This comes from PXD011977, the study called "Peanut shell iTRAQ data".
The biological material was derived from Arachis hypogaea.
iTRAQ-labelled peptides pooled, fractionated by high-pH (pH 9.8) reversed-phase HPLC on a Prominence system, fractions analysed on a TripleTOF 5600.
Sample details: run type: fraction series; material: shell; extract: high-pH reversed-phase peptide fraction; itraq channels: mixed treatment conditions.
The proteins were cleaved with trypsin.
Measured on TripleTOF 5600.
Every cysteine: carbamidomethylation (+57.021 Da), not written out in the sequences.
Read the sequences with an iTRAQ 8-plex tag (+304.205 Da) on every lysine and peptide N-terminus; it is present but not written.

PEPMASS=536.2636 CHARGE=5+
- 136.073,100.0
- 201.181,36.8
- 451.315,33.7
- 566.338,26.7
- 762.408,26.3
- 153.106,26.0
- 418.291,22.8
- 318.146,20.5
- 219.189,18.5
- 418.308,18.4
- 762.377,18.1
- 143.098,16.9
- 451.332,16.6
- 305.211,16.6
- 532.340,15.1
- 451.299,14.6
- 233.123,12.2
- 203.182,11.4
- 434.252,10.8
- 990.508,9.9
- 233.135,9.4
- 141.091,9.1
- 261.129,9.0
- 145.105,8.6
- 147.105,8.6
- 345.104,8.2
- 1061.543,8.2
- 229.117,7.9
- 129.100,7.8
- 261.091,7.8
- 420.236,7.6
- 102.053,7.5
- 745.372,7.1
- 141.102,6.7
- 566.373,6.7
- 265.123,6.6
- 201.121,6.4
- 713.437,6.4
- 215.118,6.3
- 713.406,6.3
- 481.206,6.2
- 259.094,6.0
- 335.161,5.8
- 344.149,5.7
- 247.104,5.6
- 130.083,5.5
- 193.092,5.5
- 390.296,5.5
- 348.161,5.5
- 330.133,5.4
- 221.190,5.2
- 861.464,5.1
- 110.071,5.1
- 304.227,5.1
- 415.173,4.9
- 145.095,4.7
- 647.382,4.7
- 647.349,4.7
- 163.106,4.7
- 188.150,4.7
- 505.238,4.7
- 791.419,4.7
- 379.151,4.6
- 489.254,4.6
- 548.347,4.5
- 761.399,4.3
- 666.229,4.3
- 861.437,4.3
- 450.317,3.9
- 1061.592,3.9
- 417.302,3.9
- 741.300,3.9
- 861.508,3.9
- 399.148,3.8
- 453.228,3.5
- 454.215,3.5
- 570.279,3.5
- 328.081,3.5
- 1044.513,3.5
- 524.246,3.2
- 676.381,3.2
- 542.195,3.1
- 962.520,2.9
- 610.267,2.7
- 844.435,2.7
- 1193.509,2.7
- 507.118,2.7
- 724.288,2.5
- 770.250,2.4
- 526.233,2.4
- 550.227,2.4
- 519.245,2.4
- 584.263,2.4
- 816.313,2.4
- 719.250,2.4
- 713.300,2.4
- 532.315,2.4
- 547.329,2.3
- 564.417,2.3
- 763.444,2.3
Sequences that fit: {"INDDVEAPYGYMEYFDK": "moderate, 65%", "LNDDVEAPYGYMEYFDK": "very weak, 30%"}
Neutral mass: 2676.282 Da
Explained peaks for the first candidate:
* 136.073 = imm(Y)
* 451.315 = y1
* 566.338 = y2
* 762.408 = b4
* 418.291 = b1
* 318.146 = internal-PYG
* 305.211 = whole tag
* 532.340 = b2
* 990.508 = b6
* 345.104 = internal-NDD
* 1061.543 = b7
* 745.372 = b4-NH3
* 713.406 = y3
* 481.206 = internal-PYGY
* 390.296 = a1
* 861.464 = b5
* 1044.513 = b7-NH3
* 844.435 = b5-NH3